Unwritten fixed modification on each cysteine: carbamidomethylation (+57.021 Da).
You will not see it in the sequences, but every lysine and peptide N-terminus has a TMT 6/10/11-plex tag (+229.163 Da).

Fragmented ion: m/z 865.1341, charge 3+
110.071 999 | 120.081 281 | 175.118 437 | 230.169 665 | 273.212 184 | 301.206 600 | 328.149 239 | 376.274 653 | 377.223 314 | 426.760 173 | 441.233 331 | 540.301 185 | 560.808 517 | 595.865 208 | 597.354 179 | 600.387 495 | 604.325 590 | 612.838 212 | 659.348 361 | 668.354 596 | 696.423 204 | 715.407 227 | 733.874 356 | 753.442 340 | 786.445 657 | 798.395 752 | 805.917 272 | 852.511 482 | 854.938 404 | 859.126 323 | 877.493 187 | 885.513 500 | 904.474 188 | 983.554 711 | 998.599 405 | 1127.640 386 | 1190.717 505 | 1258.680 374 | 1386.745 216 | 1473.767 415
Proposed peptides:
#1 APQAVGVMHSQMELVADAVAAIR (99%)
Chemical formula: C109[13C]4H190N31[15N]O33S2
Mass error: +3.3 ppm
Intensity explained: 80%
Cleavages seen: 16 of 22
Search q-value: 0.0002
From protein: Homocysteine S-methyltransferase family protein (DQK91_19640, A0A6P1ZD00)
Residues: 227-249
Organism: Oceanidesulfovibrio marinus
Order not shown by the fragments: P2-A4, A18-I22
Fragment assignments: {"110.071": "H immonium", "175.118": "y1", "230.169": "whole tag", "273.212": "a1", "301.206": "b1", "560.808": "b9++", "597.354": "b4", "600.387": "y6", "604.325": "b10++", "659.348": "b11-H2O++", "668.354": "b11++", "696.423": "b5", "715.407": "y7", "733.874": "b12++", "753.442": "b6", "786.445": "y8", "798.395": "b13++", "805.917": "y15++", "852.511": "b7", "854.938": "b14++", "859.126": "precursor-H2O+++", "885.513": "y9", "904.474": "b15++", "983.554": "b8", "998.599": "y10", "1127.640": "y11", "1258.680": "y12", "1386.745": "y13", "1473.767": "y14"}

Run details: Species sampled: Oceanidesulfovibrio marinus. Experimental condition: run type: fraction series; strain: CS1; material: cells. Cleavage enzyme: trypsin. The measurements used Q Exactive Plus as the mass spectrometer and HCD for fragmentation.